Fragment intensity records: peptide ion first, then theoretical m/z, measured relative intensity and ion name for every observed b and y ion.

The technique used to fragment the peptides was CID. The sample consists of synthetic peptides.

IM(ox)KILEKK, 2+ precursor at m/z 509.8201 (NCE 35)
    147.113 = 11 <y1>
    261.127 = 33 <b2>
    275.208 = 67 <y2>
    379.760 = 11 <y6(2+)>
    389.222 = 17 <b3>
    404.250 = 11 <y3>
    436.767 = 22 <b7(2+)>
    453.278 = 61 <y7(2+)>
    502.306 = 22 <b4>
    517.334 = 22 <y4>
    615.390 = 17 <b5>
    630.419 = 56 <y5>
    744.432 = 83 <b6>
    758.513 = 100 <y6>
    872.527 = 50 <b7>

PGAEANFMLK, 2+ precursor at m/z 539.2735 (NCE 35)
    155.081 = 9 <b2>
    226.119 = 30 <b3>
    260.197 = 17 <y2>
    355.161 = 41 <b4>
    391.237 = 16 <y3>
    426.198 = 13 <b5>
    426.718 = 3 <y7(2+)>
    462.236 = 3 <y8(2+)>
    490.747 = 1 <y9(2+)>
    652.349 = 37 <y5>
    687.310 = 14 <b7>
    723.386 = 96 <y6>
    818.350 = 17 <b8>
    852.428 = 52 <y7>
    923.466 = 63 <y8>
    931.434 = 22 <b9>
    980.487 = 100 <y9>

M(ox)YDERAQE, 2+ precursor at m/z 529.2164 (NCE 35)
    276.119 = 16 <y2>
    311.106 = 20 <b2>
    347.156 = 2 <y3>
    356.142 = 2 <b5(2+)>
    374.167 = 5 <y6(2+)>
    391.661 = 20 <b6(2+)>
    426.133 = 8 <b3>
    455.690 = 100 <b7(2+)>
    503.257 = 4 <y4>
    555.176 = 4 <b4>
    632.300 = 5 <y5>
    711.277 = 26 <b5>
    747.327 = 52 <y6>
    782.314 = 44 <b6>
    910.372 = 56 <b7>

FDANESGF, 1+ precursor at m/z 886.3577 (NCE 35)
    263.103 = 3 <b2>
    310.140 = 1 <y3>
    334.140 = 4 <b3>
    439.182 = 5 <y4>
    448.183 = 20 <b4>
    553.225 = 15 <y5>
    577.225 = 100 <b5>
    624.262 = 23 <y6>
    664.257 = 62 <b6>
    721.279 = 53 <b7>
    739.289 = 7 <y7>

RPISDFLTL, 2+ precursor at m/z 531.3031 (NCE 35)
    233.150 = 21 <y2>
    346.234 = 1 <y3>
    367.245 = 2 <b3>
    415.232 = 5 <b7(2+)>
    465.756 = 100 <b8(2+)>
    569.304 = 2 <b5>
    716.373 = 5 <b6>
    829.457 = 43 <b7>
    930.504 = 14 <b8>

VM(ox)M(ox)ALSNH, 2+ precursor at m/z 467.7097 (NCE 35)
    156.077 = 10 <y1>
    247.111 = 34 <b2>
    270.120 = 7 <y2>
    344.658 = 3 <y6(2+)>
    357.152 = 48 <y3>
    394.146 = 20 <b3>
    418.175 = 63 <y7(2+)>
    541.273 = 27 <y5>
    578.268 = 26 <b5>
    665.300 = 3 <b6>
    688.308 = 100 <y6>
    779.343 = 4 <b7>
    835.344 = 2 <y7>

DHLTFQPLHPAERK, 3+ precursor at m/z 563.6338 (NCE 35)
    253.093 = 38 <b2>
    300.677 = 4 <y5(2+)>
    303.214 = 2 <y2>
    366.177 = 27 <b3>
    369.206 = 9 <y6(2+)>
    371.680 = 2 <b6(2+)>
    420.206 = 4 <b7(2+)>
    432.257 = 2 <y3>
    467.225 = 8 <b4>
    474.275 = 14 <y8(2+)>
    476.748 = 2 <b8(2+)>
    503.294 = 2 <y4>
    538.304 = 7 <y9(2+)>
    545.277 = 39 <b9(2+)>
    600.346 = 45 <y5>
    611.838 = 25 <y10(2+)>
    614.293 = 2 <b5>
    662.362 = 100 <y11(2+)>
    693.844 = 3 <b12(2+)>
    718.904 = 65 <y12(2+)>
    737.405 = 11 <y6>
    742.352 = 10 <b6>
    771.894 = 4 <b13(2+)>
    947.542 = 8 <y8>
    952.489 = 9 <b8>

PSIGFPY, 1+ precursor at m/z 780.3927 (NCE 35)
    279.134 = 17 <y2>
    298.176 = 2 <b3>
    355.198 = 4 <b4>
    426.202 = 6 <y3>
    483.224 = 5 <y4>
    502.266 = 100 <b5>
    596.308 = 9 <y5>
    599.319 = 13 <b6>
    683.340 = 1 <y6>

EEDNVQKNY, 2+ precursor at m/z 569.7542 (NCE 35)
    182.081 = 17 <y1>
    259.092 = 6 <b2>
    296.124 = 15 <y2>
    374.119 = 1 <b3>
    422.196 = 3 <b7(2+)>
    424.219 = 46 <y3>
    440.712 = 12 <y7(2+)>
    479.217 = 78 <b8(2+)>
    488.162 = 9 <b4>
    505.233 = 10 <y8(2+)>
    552.278 = 100 <y4>
    587.231 = 6 <b5>
    651.346 = 18 <y5>
    715.289 = 10 <b6>
    765.389 = 6 <y6>
    843.384 = 14 <b7>
    880.416 = 19 <y7>
    957.427 = 12 <b8>

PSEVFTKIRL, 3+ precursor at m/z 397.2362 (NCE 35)
    132.102 = 4 <y1>
    185.092 = 11 <b2>
    201.147 = 2 <y3(2+)>
    265.195 = 2 <y4(2+)>
    288.203 = 2 <y2>
    314.135 = 4 <b3>
    315.719 = 6 <y5(2+)>
    389.253 = 22 <y6(2+)>
    401.287 = 4 <y3>
    438.787 = 7 <y7(2+)>
    503.308 = 100 <y8(2+)>
    529.382 = 9 <y4>
    529.803 = 6 <b9(2+)>
    546.824 = 7 <y9(2+)>